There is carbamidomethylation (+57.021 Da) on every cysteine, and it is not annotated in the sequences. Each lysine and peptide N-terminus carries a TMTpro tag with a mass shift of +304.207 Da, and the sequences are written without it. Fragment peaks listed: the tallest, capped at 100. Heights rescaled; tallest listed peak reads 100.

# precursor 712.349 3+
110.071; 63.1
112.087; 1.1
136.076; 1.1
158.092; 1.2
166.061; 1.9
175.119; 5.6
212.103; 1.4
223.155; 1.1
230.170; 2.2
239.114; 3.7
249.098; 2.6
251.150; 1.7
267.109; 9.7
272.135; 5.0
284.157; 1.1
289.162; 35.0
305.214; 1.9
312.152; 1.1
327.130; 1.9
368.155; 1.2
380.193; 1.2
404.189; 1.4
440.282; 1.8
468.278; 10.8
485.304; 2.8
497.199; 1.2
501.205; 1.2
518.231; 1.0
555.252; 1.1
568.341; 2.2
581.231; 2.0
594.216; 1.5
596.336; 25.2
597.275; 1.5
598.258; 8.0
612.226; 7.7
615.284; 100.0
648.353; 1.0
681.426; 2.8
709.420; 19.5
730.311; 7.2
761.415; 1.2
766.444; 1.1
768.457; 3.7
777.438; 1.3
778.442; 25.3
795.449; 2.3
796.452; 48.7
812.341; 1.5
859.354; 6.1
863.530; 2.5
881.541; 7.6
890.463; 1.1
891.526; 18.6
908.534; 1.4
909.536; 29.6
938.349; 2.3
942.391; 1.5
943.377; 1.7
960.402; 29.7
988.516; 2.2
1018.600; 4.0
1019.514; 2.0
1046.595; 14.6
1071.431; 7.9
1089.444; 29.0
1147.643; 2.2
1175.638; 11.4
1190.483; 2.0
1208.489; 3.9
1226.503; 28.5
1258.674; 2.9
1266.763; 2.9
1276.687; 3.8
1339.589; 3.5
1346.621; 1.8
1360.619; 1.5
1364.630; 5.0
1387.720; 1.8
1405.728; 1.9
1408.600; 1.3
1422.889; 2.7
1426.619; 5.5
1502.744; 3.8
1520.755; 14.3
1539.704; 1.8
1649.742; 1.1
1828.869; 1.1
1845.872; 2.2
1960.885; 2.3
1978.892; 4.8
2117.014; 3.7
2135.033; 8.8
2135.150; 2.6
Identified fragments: y1 175.119, y2 289.162, y3 404.189, y4 518.231, y5 615.284, y6 730.311, y7 859.354, y8 960.402, y9 1089.444, y10 1226.503, y11 1339.589, y12 1426.619, y13 1539.704, b1 468.278, b2 596.336, b3 709.420, b4 796.452, b5 909.536, b6 1046.595, b7 1175.638, b8 1276.687, b9 1405.728, b10 1520.755, y1-NH3 158.092, y2-NH3 272.135, y4-NH3 501.205, y5-H2O 597.275, y5-NH3 598.258, y8-H2O 942.391, y8-NH3 943.377, y9-H2O 1071.431, y10-H2O 1208.489, y12-H2O 1408.600, y14-H2O 1649.742, b4-H2O 778.442, b5-H2O 891.526, b8-H2O 1258.674, b9-H2O 1387.720, b10-H2O 1502.744, b13-H2O 1828.869, a1 440.282, a2 568.341, a3 681.426, a4 768.457, a5 881.541, a6 1018.600, a7 1147.643, precursor 2135.033, internal-PN 212.103, internal-IH-CO 223.155, internal-HE-CO 239.114, internal-HE-H2O 249.098, internal-IH 251.150, internal-HE 267.109, internal-DPN 327.130, internal-HET 368.155, internal-IHE 380.193, internal-HETE 497.199, immonium H 110.071, immonium R-NH3 112.087, immonium Y 136.076, tag ion 305.214
Putative peptide: YQLSIHETEDPNDNR
Confidence in the match: 0.99
Modifications: only the fixed ones; Molecular formula: C84[13C]7H140N24[15N]2O33; Intensity explained: 90%; Bonds covered: 14 of 14; From protein: Sodium/potassium-transporting ATPase subunit alpha-3 (Atp1a3, P06687); Protein positions: 478-492; Taxon: Rattus norvegicus; Neutral mass: 2134.025 Da

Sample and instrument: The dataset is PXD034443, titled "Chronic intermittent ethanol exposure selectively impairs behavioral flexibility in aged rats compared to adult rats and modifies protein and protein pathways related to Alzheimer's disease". Organism of origin: Rattus norvegicus. Sample details: material: hippocampus; time: aged (70 weeks old at start); tmt mix: ethanol gavage and water gavage rats; fraction: 15. Cleaved with trypsin. Acquisition instrument: Q Exactive HF.